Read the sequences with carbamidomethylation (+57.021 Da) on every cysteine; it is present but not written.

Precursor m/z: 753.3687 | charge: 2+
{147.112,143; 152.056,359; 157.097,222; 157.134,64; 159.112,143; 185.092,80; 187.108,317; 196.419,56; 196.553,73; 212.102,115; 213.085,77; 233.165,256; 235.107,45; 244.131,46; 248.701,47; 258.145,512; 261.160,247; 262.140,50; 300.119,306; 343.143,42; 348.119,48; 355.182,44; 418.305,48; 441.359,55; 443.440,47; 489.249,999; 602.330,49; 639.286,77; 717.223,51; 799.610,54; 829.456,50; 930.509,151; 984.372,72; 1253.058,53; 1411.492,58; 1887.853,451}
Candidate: SPDFETNLLPNMK 98%
Modifications: none
Theoretical neutral mass: 1504.7232 Da
Precursor error: -0.2 ppm
Matched intensity: 37%
Backbone bonds with an ion: 7 of 12
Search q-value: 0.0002
Protein's organism: Caenorhabditis elegans
Precursor neutral mass: 1504.723 Da
Annotated peaks:
147.11  y1
157.10  a2
185.09  b2
300.12  b3
343.14  internal PNM
489.25  y4
602.33  y5
829.46  y7
930.51  y8

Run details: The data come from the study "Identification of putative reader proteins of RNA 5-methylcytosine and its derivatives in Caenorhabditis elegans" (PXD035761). The biological source of the sample is Caenorhabditis elegans. RNA pulldown study to find proteins that read 5-methylcytosine (m5C) and its oxidised derivatives (hm5C, hm5Cm, f5C) in C. elegans. Biotinylated RNA baits carrying modified cytosines in single-strand, double-strand and loop contexts were incubated with whole-worm lysates from gravid adults, with beads-only and unmodified-C baits as controls, in biological triplicate. Sample details: material: whole worm lysate, RNA bait pulldown; time: gravid adult; medium: NGM plates with E. coli HB101. Peptides were generated by digestion with trypsin. Instrument for these spectra: Q Exactive. Fragment m/z values are singly charged equivalents where a charge could be assigned, and as recorded otherwise.